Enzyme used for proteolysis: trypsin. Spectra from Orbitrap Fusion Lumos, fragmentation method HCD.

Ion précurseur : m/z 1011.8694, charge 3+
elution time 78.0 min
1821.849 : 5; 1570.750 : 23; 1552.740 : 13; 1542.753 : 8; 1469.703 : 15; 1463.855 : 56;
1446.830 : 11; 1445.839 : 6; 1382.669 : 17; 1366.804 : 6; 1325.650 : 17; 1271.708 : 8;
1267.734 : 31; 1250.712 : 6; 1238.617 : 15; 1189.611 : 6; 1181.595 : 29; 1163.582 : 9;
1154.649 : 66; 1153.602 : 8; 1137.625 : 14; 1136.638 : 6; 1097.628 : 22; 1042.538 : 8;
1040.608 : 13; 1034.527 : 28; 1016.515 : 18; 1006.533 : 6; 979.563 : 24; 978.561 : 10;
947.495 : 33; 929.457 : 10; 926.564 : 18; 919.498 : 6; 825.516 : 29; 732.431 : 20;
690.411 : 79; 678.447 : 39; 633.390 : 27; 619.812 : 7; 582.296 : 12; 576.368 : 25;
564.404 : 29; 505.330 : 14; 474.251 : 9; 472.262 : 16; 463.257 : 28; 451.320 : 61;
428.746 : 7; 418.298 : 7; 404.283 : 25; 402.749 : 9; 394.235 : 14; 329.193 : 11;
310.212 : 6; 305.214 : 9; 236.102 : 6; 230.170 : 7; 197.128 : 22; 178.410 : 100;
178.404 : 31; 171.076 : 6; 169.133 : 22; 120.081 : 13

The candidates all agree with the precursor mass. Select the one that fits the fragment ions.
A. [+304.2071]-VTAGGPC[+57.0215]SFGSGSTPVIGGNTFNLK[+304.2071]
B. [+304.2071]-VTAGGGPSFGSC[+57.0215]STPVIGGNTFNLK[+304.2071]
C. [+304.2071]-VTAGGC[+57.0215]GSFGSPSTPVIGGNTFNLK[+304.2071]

A, which is [+304.2071]-VTAGGPC[+57.0215]SFGSGSTPVIGGNTFNLK[+304.2071].

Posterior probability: 99%
Fragment annotation: 451.320 is y1, 564.404 is y2, 678.447 is y3, 825.516 is y4, 926.564 is y5, 1040.608 is y6, 1097.628 is y7, 1154.649 is y8, 1267.734 is y9, 1366.804 is y10, 1463.855 is y11, 732.431 is y11^2, 404.283 is b1, 505.330 is b2, 576.368 is b3, 633.390 is b4, 690.411 is b5, 947.495 is b7, 1034.527 is b8, 1181.595 is b9, 1238.617 is b10, 1325.650 is b11, 1382.669 is b12, 1469.703 is b13, 1570.750 is b14, 1136.638 is y8-18, 1137.625 is y8-17, 1250.712 is y9-17, 1445.839 is y11-18, 1446.830 is y11-17, 1016.515 is b8-18, 1163.582 is b9-18, 1552.740 is b14-18, 919.498 is a7, 1006.533 is a8, 1153.602 is a9, 1542.753 is a14, 169.133 is int. PV-28, 197.128 is int. PV, 310.212 is int. PVI, 120.081 is imm F, 305.214 is whole tag